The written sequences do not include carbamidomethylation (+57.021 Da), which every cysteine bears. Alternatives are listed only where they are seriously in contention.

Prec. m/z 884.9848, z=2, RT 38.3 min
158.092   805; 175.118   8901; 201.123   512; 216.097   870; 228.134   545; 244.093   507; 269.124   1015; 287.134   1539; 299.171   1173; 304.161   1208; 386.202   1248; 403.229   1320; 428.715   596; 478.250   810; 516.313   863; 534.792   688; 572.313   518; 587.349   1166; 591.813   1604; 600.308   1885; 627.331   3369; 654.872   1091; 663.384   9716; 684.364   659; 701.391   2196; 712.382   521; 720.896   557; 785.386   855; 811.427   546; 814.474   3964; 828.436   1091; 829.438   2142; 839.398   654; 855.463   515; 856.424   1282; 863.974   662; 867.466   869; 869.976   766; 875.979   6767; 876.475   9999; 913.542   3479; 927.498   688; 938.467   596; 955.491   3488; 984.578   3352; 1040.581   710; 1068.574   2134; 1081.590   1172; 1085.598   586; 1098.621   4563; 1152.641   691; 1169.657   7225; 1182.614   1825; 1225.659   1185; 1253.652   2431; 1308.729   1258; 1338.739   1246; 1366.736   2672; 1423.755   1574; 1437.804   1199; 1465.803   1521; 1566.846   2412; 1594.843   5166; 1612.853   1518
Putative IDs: {"LSQDRANAVLNALVER": "confident"}
Error: -2.3 ppm
Explained intensity: 93%
Cleavages seen: 15 of 15
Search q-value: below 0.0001
Protein: OmpA/MotB domain protein (Fjoh_0697, A5FM39)
Protein positions: 426-441
Species: Flavobacterium johnsoniae
Fragment annotation: 175.118 (y1) | 304.161 (y2) | 403.229 (y3) | 516.313 (y4) | 587.349 (y5) | 701.391 (y6) | 814.474 (y7) | 913.542 (y8) | 984.578 (y9) | 1098.621 (y10) | 1169.657 (y11) | 663.384 (y12^2) | 720.896 (y13^2) | 828.436 (y15^2) | 201.123 (b2) | 600.308 (b5) | 785.386 (b7) | 856.424 (b8) | 428.715 (b8^2) | 955.491 (b9) | 478.250 (b9^2) | 1068.574 (b10) | 534.792 (b10^2) | 1182.614 (b11) | 591.813 (b11^2) | 1253.652 (b12) | 627.331 (b12^2) | 1366.736 (b13) | 1465.803 (b14) | 1594.843 (b15) | 158.092 (y1-NH3) | 287.134 (y2-NH3) | 386.202 (y3-NH3) | 684.364 (y6-NH3) | 1081.590 (y10-NH3) | 1152.641 (y11-NH3) | 1308.729 (y12-NH3) | 654.872 (y12-NH3^2) | 1423.755 (y13-NH3) | 712.382 (y13-NH3^2) | 839.398 (b8-NH3) | 938.467 (b9-NH3) | 572.313 (a5) | 927.498 (a9) | 1040.581 (a10) | 1225.659 (a12) | 1338.739 (a13) | 1437.804 (a14) | 1566.846 (a15) | 875.979 (parent-H2O^2) | 876.475 (parent-NH3^2) | 216.097 (internal SQ) | 228.134 (internal LN) | 244.093 (internal QD) | 299.171 (internal LNA)

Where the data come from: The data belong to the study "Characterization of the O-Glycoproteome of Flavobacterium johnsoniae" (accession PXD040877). Material from Flavobacterium johnsoniae UW101 was analysed. The sample: strain: UW101; extract: SDS-PAGE gel bands, trypsin digest. The protease used was trypsin. Analysis was carried out on Orbitrap Fusion Lumos.